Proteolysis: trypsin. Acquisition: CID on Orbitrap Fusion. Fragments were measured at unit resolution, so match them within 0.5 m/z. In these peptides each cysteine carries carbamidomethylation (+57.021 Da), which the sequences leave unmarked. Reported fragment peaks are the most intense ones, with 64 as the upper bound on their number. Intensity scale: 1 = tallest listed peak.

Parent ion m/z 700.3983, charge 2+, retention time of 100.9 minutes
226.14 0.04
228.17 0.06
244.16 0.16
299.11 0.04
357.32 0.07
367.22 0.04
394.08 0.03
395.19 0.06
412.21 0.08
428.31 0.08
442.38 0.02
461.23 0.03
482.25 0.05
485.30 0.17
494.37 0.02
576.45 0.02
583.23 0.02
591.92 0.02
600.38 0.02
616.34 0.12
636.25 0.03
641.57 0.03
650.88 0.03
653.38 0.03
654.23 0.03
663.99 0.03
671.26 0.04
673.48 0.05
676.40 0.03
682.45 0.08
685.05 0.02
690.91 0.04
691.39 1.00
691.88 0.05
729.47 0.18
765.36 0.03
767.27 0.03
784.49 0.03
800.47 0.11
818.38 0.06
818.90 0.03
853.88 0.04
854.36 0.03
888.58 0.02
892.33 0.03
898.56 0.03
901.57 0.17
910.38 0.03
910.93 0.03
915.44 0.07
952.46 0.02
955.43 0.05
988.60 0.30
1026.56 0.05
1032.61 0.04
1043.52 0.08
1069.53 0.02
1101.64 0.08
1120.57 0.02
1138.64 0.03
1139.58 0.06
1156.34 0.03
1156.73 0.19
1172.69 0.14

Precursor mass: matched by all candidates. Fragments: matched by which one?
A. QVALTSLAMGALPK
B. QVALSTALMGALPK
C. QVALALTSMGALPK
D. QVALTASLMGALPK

Final answer: B, QVALSTALMGALPK. Matched b and y ions by option: 19 for A, 22 for B, 17 for C and 19 for D.

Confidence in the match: 99%
Fragment assignments: {"y2-H2O": 226.14, "b2": 228.17, "y2": 244.16, "b3": 299.11, "y3": 357.32, "b4-NH3": 395.19, "b4": 412.21, "y4": 428.31, "b5-NH3": 482.25, "y5": 485.30, "b6-NH3": 583.23, "b6": 600.38, "y6": 616.34, "b7-H2O": 653.38, "prec-H2O 2+": 691.39, "y7": 729.47, "b8": 784.49, "y8": 800.47, "b9-NH3": 898.56, "y9": 901.57, "b9": 915.44, "b10-NH3": 955.43, "y10": 988.60, "b11-NH3": 1026.56, "b11": 1043.52, "y11": 1101.64, "b12-H2O": 1138.64, "b12-NH3": 1139.58, "b12": 1156.73, "y12": 1172.69}